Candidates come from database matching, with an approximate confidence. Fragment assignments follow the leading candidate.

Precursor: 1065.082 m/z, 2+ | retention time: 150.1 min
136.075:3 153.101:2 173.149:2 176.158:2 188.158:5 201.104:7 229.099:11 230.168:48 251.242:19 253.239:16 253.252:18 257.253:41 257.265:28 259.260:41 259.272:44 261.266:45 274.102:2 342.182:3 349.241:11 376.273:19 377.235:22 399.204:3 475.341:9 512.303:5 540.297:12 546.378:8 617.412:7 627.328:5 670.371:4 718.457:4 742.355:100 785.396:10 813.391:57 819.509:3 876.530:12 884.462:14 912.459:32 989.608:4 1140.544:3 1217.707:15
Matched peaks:
ion	m/z
y(1) +K(tmt)	376.273
y(2) +V	475.341
y(3) +A	546.378
y(4) +A	617.412
y(5) +T	718.457
y(6) +T	819.509
y(7) +G	876.530
y(8) +I	989.608
y(10) +PM	1217.707
b(1) +(tmt)-F	377.235
b(2) +Y	540.297
b(3) +S	627.328
b(4) +D	742.355
b(5) +A	813.391
b(6) +V	912.459
b(8) +PM	1140.544
a(1)	349.241
a(2)	512.303
a(5)	785.396
a(6)	884.462
int PM-CO	201.104
int PM	229.099
int SDA	274.102
int PMI	342.182
int AVPM	399.204
immonium Y	136.075
cleaved tag	230.168
Proposed peptides: {"(tmt)-FYSDAVPMIGTTAAVK(tmt)": 0.99}
Mods: a TMT 6/10/11-plex tag on the N-terminus and a TMT 6/10/11-plex tag on K16; Chemical formula: C92[13C]8H159N19[15N]2O27S; Theoretical neutral mass: 2128.1644 Da; Explained intensity: 62%; Cleavages seen: 14 of 15; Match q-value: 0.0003; Protein: Vitellogenin domain-containing protein (MGAL_10B068583, A0A8B6DJL7); Residues: 248-263; Species: Mytilus galloprovincialis; Measured neutral mass: 2128.149 Da

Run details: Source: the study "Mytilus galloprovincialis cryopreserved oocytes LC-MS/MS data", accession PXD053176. The biological material was derived from Mytilus galloprovincialis. Digest: trypsin. Acquired on LTQ Orbitrap Elite.